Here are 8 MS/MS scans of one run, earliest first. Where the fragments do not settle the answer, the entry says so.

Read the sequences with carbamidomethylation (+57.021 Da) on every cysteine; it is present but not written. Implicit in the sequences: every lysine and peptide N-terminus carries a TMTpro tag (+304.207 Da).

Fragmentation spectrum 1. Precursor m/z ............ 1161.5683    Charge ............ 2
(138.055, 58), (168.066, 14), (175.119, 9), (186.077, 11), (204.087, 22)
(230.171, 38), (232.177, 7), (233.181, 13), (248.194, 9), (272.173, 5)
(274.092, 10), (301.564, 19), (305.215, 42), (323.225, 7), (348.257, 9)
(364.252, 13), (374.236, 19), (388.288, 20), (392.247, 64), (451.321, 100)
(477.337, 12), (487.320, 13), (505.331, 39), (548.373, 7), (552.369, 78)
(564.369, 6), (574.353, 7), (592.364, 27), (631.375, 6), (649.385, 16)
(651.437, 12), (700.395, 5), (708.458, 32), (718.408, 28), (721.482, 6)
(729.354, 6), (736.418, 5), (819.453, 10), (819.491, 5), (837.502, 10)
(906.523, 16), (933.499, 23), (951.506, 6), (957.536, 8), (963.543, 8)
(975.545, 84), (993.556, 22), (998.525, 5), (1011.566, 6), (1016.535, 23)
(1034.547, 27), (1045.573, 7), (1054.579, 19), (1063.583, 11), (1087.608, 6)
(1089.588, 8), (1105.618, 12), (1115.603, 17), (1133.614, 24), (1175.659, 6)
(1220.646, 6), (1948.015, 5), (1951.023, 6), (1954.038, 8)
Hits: {"SLSGSTNT(ph)VSS(ph)EGVTK": "medium, 80%", "SLSGST(ph)NTVSS(ph)EGVTK": "very low, 5%", "something else": "very low, 15%"}
The peaks do not settle the modification site.
Protein: Syntaxin-binding protein 5-like (Stxbp5l, Q5DQR4); Taxon: Mus musculus; Neutral mass: 2321.122 Da
Annotation for the first candidate:
- 451.32: y(1)+ +K
- 552.37: y(2)+ +T
- 651.44: y(3)+ +V
- 708.46: y(4)+ +G
- 837.50: y(5)+ +E
- 392.25: b(1)+ +S
- 505.33: b(2)+ +L
- 592.36: b(3)+ +S
- 649.39: b(4)+ +G
- 736.42: b(5)+ +S
- 951.51: b(7)+ +TN
- 819.49: y(5)-H2O+
- 906.52: y(6)-H3PO4+
- 993.56: y(7)-H3PO4+
- 487.32: b(2)-H2O+
- 574.35: b(3)-H2O+
- 631.38: b(4)-H2O+
- 718.41: b(5)-H2O+
- 819.45: b(6)-H2O+
- 933.50: b(7)-H2O+
- 1034.55: b(8)-H3PO4+
- 1133.61: b(9)-H3PO4+
- 1220.65: b(10)-H3PO4+
- 364.25: a(1)+
- 477.34: a(2)+
- 564.37: a(3)+
- 305.22: cleaved tag

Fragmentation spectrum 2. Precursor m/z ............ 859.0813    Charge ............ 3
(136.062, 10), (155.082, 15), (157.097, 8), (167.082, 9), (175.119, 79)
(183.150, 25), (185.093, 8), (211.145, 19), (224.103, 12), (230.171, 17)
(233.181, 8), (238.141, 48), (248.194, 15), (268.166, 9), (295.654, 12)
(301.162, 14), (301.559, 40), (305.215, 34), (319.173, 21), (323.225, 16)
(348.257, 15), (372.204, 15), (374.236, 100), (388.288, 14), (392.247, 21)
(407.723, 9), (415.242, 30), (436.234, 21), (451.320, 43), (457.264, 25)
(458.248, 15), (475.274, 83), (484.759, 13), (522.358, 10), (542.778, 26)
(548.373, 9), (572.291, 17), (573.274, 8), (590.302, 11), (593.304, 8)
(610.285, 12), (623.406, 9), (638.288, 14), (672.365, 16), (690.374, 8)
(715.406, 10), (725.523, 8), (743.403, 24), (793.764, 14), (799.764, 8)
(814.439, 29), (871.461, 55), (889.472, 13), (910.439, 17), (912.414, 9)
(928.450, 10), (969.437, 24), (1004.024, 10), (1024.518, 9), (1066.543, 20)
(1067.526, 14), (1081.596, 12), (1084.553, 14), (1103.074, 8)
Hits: {"S(ph)PSGGAAGPLLTPS(ph)QSLDGSRR": "low, 50%", "S(ph)PSGGAAGPLLTPSQS(ph)LDGSRR": "very low, 35%", "something else": "very low, 15%"}
The peaks do not settle the modification site.
Protein: BTB/POZ domain-containing protein KCTD12 (Kctd12, Q6WVG3); Taxon: Mus musculus; Neutral mass: 2574.222 Da
Annotation for the first candidate:
- 175.12: y(1)+ +R
- 475.27: y(4)+ +GSR
- 238.14: y(4)++
- 590.30: y(5)+ +D
- 295.65: y(5)++
- 912.41: b(7)+
- 969.44: b(8)+ +G
- 457.26: y(4)-H2O+
- 458.25: y(4)-NH3+
- 572.29: y(5)-H2O+
- 573.27: y(5)-NH3+
- 1084.55: y(10)-H3PO4+
- 542.78: y(10)-H3PO4++
- 593.30: y(11)-H3PO4++
- 638.29: b(3)-H2O+
- 672.37: b(5)-H3PO4+
- 743.40: b(6)-H3PO4+
- 814.44: b(7)-H3PO4+
- 871.46: b(8)-H3PO4+
- 1081.60: b(10)-H3PO4+
- 155.08: int GP
- 157.10: int PS-CO
- 167.08: int PS-H2O
- 183.15: int PL-CO
- 185.09: int PS
- 211.15: int PL
- 268.17: int GPL
- 301.16: int GSR
- 305.22: cleaved tag

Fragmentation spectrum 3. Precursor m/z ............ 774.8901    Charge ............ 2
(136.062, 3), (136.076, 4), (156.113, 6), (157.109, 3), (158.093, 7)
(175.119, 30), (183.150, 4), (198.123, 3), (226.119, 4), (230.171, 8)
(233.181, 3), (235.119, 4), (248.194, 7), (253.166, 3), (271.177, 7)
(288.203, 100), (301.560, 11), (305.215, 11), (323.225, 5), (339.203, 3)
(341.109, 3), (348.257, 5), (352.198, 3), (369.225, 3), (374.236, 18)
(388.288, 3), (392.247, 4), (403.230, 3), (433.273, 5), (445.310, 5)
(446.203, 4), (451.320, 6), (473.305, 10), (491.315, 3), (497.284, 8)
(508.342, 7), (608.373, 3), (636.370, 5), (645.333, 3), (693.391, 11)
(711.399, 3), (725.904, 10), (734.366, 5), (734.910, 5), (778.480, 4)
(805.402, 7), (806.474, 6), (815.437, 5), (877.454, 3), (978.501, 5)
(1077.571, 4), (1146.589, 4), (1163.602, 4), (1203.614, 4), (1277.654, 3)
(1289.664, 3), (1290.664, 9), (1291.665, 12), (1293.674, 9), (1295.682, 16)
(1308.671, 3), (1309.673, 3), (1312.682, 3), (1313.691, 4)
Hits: {"S(ph)VYGLQNDIR": "high, 99%"}
Precursor error: -0.8 ppm; Protein: Regulator of G-protein signaling 7 (Rgs7, O54829); Taxon: Mus musculus; Neutral mass: 1547.766 Da; Order not shown by the fragments: G4-L5, Q6-N7
Annotation:
- 175.12: y(1)+ +R
- 288.20: y(2)+ +I
- 403.23: y(3)+ +D
- 645.33: y(5)+ +QN
- 815.44: y(7)+ +GL
- 978.50: y(8)+ +Y
- 1077.57: y(9)+ +V
- 157.11: y(1)-H2O+
- 158.09: y(1)-NH3+
- 271.18: y(2)-NH3+
- 473.31: b(2)-H3PO4+
- 636.37: b(3)-H3PO4+
- 693.39: b(4)-H3PO4+
- 806.47: b(5)-H3PO4+
- 1163.60: b(8)-H3PO4+
- 725.90: precursor-H3PO4++
- 136.08: Imm-Y
- 305.22: cleaved tag

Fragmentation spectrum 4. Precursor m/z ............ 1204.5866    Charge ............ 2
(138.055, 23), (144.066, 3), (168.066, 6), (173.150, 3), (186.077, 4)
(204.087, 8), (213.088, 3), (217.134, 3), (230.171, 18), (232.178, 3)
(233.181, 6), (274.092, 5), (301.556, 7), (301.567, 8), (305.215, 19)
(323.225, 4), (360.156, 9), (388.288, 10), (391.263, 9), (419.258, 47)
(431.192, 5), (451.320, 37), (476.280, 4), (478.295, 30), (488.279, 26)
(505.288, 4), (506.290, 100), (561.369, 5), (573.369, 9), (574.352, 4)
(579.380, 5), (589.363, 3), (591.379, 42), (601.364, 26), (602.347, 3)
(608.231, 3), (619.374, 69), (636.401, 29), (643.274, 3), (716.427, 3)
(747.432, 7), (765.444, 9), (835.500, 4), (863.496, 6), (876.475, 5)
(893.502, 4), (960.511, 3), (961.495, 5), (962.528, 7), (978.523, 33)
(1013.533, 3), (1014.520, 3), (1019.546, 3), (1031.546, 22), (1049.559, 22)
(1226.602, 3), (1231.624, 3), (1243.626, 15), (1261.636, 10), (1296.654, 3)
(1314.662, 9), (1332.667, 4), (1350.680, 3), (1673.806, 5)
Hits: {"NSLPFDAPDSS(ph)QEGQK": "fairly high, 85%", "NSLPFDAPDS(ph)SQEGQK": "very low, 10%"}
The peaks do not settle the modification site.
Precursor error: +1.4 ppm; Protein: Hyccin 2 (Hycc2, Q8C729); Taxon: Mus musculus; Neutral mass: 2407.159 Da; Order not shown by the fragments: P8-D9, S10-S11
Annotation for the first candidate:
- 451.32: y(1)+ +K
- 579.38: y(2)+ +Q
- 636.40: y(3)+ +G
- 765.44: y(4)+ +E
- 893.50: y(5)+ +Q
- 419.26: b(1)+ +N
- 506.29: b(2)+ +S
- 619.37: b(3)+ +L
- 716.43: b(4)+ +P
- 863.50: b(5)+ +F
- 978.52: b(6)+ +D
- 1049.56: b(7)+ +A
- 1261.64: b(9)+ +PD
- 561.37: y(2)-H2O+
- 747.43: y(4)-H2O+
- 876.48: y(5)-NH3+
- 962.53: y(6)-H3PO4+
- 1332.67: y(10)-H3PO4+
- 488.28: b(2)-H2O+
- 601.36: b(3)-H2O+
- 602.35: b(3)-NH3+
- 960.51: b(6)-H2O+
- 961.50: b(6)-NH3+
- 1031.55: b(7)-H2O+
- 1243.63: b(9)-H2O+
- 391.26: a(1)+
- 478.30: a(2)+
- 591.38: a(3)+
- 835.50: a(5)+
- 213.09: int PD
- 360.16: int PFD
- 431.19: int PFDA
- 643.27: int PFDAPD
- 305.22: cleaved tag

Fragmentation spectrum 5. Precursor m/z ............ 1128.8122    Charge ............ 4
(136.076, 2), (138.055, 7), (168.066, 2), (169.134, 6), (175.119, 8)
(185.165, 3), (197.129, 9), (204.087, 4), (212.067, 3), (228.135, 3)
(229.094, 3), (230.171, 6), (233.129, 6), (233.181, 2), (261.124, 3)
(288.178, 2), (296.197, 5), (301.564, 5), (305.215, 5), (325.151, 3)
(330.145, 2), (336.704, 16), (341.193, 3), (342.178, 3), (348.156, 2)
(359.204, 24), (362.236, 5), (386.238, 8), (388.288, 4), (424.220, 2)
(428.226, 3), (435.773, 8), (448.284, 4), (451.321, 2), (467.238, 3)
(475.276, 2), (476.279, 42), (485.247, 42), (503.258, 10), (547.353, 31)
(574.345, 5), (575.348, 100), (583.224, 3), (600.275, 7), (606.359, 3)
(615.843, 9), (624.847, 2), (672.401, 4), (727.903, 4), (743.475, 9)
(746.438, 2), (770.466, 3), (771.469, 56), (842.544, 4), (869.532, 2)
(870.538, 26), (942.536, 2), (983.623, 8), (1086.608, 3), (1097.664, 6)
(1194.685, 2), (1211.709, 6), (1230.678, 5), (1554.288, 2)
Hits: {"GNVPVVLNNPYSENEQS(ph)PASGKQS(ph)PTKNGSPSR": "very low, 20%", "GNVPVVLNNPYSENEQS(ph)PASGKQSPTKNGS(ph)PSR": "very low, 10%", "GNVPVVLNNPYSENEQSPASGKQS(ph)PTKNGS(ph)PSR": "very low, 10%", "GNVPVVLNNPYS(ph)ENEQSPASGKQS(ph)PTKNGSPSR": "very low, 5%", "something else": "low, 55%"}
The peaks do not settle the modification site.
Neutral mass: 4511.220 Da
Annotation for the first candidate:
- 175.12: y(1)+ +R
- 359.20: y(3)+ +PS
- 503.26: y(5)+ +GS
- 362.24: b(1)+ +G
- 476.28: b(2)+ +N
- 575.35: b(3)+ +V
- 672.40: b(4)+ +P
- 771.47: b(5)+ +V
- 870.54: b(6)+ +V
- 983.62: b(7)+ +L
- 1097.66: b(8)+ +N
- 1211.71: b(9)+ +N
- 341.19: y(3)-H2O+
- 342.18: y(3)-NH3+
- 428.23: y(4)-H2O+
- 485.25: y(5)-H2O+
- 600.28: y(6)-NH3+
- 1230.68: y(9)-NH3+
- 615.84: y(9)-NH3++
- 1194.69: b(9)-NH3+
- 448.28: a(2)+
- 547.35: a(3)+
- 743.48: a(5)+
- 842.54: a(6)+
- 169.13: int VP-CO
- 197.13: int VP
- 228.14: int LN
- 229.09: int NN
- 233.13: int PY-CO
- 261.12: int PY
- 296.20: int VPV
- 330.15: int PYS-H2O
- 348.16: int PYS
- 136.08: Imm-Y
- 305.22: cleaved tag

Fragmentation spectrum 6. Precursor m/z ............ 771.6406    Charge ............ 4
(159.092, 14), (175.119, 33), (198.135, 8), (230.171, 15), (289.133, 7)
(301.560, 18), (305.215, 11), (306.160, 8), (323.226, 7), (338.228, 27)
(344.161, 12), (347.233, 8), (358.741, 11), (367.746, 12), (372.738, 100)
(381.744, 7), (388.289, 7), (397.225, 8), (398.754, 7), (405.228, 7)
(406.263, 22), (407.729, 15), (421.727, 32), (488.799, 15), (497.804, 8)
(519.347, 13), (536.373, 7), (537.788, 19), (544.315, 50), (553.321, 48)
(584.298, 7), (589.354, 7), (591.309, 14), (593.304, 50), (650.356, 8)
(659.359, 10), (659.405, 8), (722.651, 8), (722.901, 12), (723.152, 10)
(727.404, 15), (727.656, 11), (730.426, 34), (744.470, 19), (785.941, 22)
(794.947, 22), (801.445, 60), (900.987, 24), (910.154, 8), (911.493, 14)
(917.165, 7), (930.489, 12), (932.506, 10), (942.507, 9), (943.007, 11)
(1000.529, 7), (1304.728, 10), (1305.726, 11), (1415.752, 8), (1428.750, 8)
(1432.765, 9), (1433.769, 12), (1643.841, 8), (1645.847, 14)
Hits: {"TIRS(ph)PYT(ph)PDEPKEPIWVMR": "high, 98%"}
Precursor error: +2.7 ppm; Protein: Amyloid-beta A4 precursor protein-binding family A member 1 (Apba1, B2RUJ5); Taxon: Mus musculus; Neutral mass: 3082.533 Da; Order not shown by the fragments: P5-T7, P8-D9, P11-K12, P14-I15
Annotation:
- 175.12: y(1)+ +R
- 306.16: y(2)+ +M
- 405.23: y(3)+ +V
- 591.31: y(4)+ +W
- 801.45: y(6)+ +PI
- 930.49: y(7)+ +E
- 730.43: y(9)++ +PK
- 794.95: y(10)++ +E
- 900.99: y(12)++ +PD
- 406.26: b(1)+ +T
- 519.35: b(2)+ +I
- 338.23: b(3)++ +R
- 421.73: b(4)++ +S(ph)
- 289.13: y(2)-NH3+
- 785.94: y(10)-H2O++
- 942.51: y(13)-H3PO4++
- 744.47: b(4)-H3PO4+
- 372.74: b(4)-H3PO4++
- 593.30: b(7)-H3PO4++
- 397.23: int PIW
- 659.41: int EPK
- 1000.53: int PDEPKE
- 159.09: Imm-W
- 305.22: cleaved tag
- 943.01: y(13)-H3PO4++ M+1

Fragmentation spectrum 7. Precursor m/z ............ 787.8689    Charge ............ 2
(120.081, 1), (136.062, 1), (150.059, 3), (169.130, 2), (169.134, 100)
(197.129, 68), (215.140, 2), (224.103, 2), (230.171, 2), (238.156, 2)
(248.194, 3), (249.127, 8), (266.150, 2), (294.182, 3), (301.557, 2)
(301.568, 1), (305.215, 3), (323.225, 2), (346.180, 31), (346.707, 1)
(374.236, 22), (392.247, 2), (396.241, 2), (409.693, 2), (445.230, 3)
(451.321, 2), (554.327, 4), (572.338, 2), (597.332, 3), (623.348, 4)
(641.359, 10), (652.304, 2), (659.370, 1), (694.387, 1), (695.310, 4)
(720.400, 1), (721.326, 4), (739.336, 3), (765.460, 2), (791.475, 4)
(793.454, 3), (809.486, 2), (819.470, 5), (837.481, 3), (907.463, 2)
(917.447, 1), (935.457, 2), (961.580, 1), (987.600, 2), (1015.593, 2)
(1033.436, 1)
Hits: {"S(ph)PTS(ph)PVPVPVM": "medium, 80%", "SPT(ph)S(ph)PVPVPVM": "very low, 20%"}
The peaks do not settle the modification site.
Protein: Protein kinase C gamma type (Prkcg, P63318); Taxon: Mus musculus; Neutral mass: 1573.723 Da
Annotation for the first candidate:
- 150.06: y(1)+ +M
- 249.13: y(2)+ +V
- 346.18: y(3)+ +P
- 1033.44: b(6)+
- 572.34: b(3)-H3PO4+
- 652.30: b(3)-H2O+
- 739.34: b(4)-H3PO4+
- 935.46: b(6)-H3PO4+
- 305.22: cleaved tag

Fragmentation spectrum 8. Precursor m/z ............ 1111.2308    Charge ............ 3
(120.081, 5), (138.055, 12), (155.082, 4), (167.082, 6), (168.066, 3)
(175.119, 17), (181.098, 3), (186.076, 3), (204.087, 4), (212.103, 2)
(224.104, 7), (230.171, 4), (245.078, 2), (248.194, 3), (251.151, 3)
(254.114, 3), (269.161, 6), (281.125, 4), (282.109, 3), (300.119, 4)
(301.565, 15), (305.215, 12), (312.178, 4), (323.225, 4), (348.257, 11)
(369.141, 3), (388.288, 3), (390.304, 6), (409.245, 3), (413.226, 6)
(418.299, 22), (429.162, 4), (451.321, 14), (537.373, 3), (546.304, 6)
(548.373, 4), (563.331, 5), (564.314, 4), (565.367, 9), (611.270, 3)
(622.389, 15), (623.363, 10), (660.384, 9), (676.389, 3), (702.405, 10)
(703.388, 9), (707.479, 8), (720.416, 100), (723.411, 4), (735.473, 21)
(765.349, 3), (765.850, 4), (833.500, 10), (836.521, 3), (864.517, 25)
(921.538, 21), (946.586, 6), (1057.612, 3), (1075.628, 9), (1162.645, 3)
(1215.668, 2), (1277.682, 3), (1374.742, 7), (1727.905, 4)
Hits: {"LFGLEGPGSASSVGGGLS(ph)PSDELLPPLTHR": "medium, 75%", "LFGLEGPGSASS(ph)VGGGLSPSDELLPPLTHR": "very low, 5%", "LFGLEGPGSAS(ph)SVGGGLSPSDELLPPLTHR": "very low, 5%"}
The peaks do not settle the modification site.
Protein: Transmembrane protein 151B (Tmem151b, Q68FE7); Taxon: Mus musculus; Neutral mass: 3330.671 Da
Annotation for the first candidate:
- 175.12: y(1)+ +R
- 312.18: y(2)+ +H
- 413.23: y(3)+ +T
- 623.36: y(5)+ +PL
- 720.42: y(6)+ +P
- 833.50: y(7)+ +L
- 946.59: y(8)+ +L
- 1277.68: y(11)+ +SDE
- 1374.74: y(12)+ +P
- 418.30: b(1)+ +L
- 565.37: b(2)+ +F
- 622.39: b(3)+ +G
- 735.47: b(4)+ +L
- 864.52: b(5)+ +E
- 921.54: b(6)+ +G
- 1162.65: b(9)+ +PGS
- 702.41: y(6)-H2O+
- 703.39: y(6)-NH3+
- 1727.91: y(17)-H3PO4+
- 1215.67: b(10)-H2O+
- 390.30: a(1)+
- 537.37: a(2)+
- 707.48: a(4)+
- 836.52: a(5)+
- 155.08: int GP
- 212.10: int GPG
- 245.08: int DE
- 282.11: int PSD-H2O
- 300.12: int PSD
- 409.25: int PPLT
- 429.16: int PSDE
- 546.30: int PPLTH
- 120.08: Imm-F
- 305.22: cleaved tag

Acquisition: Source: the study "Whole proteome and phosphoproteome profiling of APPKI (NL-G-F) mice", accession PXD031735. This one is from Mus musculus. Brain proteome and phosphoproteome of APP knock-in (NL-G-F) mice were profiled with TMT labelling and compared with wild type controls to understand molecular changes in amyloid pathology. Conditions of this sample: material: brain. enzyme=trypsin. The measurements used Q Exactive HF as the mass spectrometer and HCD for fragmentation.